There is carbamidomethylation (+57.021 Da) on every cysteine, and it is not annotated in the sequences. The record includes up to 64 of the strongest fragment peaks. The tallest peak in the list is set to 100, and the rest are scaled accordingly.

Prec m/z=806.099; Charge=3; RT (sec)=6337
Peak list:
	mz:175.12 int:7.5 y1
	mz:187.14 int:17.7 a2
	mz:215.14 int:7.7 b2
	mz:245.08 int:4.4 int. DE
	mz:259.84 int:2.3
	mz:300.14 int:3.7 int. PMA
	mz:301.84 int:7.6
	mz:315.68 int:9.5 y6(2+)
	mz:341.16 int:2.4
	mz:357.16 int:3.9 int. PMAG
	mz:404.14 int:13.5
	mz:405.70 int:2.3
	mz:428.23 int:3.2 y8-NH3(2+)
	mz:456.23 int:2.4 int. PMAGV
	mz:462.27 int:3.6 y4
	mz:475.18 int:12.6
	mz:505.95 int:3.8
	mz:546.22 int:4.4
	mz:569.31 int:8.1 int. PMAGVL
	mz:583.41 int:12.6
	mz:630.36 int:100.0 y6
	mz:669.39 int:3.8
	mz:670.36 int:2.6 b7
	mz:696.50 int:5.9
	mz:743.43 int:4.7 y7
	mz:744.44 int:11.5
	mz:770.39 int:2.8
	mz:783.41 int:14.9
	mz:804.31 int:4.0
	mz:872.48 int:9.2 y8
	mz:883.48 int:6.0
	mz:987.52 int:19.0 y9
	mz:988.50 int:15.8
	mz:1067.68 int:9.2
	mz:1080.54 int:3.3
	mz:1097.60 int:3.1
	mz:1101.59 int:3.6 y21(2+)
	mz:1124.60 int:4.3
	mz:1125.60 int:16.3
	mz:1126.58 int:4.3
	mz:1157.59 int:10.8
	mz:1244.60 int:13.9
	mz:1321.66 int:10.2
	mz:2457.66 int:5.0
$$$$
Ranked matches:
1. TIPMAGVLVDVYGLDELPASVTR, fairly high, 90%
PTMs: none
Chemical formula: C108H178N26O34S
Species: Sordaria macrospora
Neutral mass: 2415.275 Da
Order taken from the database: T1-I2, P3-V7, L8-L14, P18-A19, S20-T22

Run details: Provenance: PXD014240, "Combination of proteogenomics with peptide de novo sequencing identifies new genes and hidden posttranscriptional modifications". The analysed material came from Sordaria macrospora. The protease here was trypsin.